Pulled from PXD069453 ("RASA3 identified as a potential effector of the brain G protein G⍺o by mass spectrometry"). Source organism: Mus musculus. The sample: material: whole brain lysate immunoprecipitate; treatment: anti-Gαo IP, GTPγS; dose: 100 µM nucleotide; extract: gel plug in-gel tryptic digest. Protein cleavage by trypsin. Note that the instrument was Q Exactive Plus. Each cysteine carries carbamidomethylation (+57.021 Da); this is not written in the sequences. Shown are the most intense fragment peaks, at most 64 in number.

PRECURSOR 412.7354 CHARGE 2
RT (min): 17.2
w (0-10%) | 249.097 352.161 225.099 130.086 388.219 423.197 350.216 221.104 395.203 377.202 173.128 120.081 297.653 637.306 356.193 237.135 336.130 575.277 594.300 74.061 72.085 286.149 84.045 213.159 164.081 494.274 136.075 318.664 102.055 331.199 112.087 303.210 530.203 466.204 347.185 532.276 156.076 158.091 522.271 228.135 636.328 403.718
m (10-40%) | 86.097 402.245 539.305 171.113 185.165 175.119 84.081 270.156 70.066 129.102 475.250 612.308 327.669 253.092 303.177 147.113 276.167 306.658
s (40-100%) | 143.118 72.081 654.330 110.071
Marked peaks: 70.066: immonium P, 72.081: immonium V, 84.081: immonium K-NH3, 86.097: immonium L/I, 110.071: immonium H, 129.102: y1-H2O, 130.086: y1-NH3, 147.113: y1, 185.165: a2, 213.159: b2, 297.653: y6-H2O^2, 306.658: y6^2, 331.199: y3, 347.185: y7-H2O^2, 350.216: b3, 356.193: y7^2, 388.219: y4, 475.250: y5, 494.274: b5, 594.300: y6-H2O, 612.308: y6
Interpretation: LVHSGPSK - 99%
Monoisotopic mass: 823.4552 Da
Precursor mass error: +1.3 ppm
Explained intensity: 41%
Backbone bonds with an ion: 6 of 7
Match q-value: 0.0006
From protein: Alpha-1-syntrophin (Snta1, Q61234)
Location: 346-353
Taxon: Mus musculus
Precursor neutral mass: 823.456 Da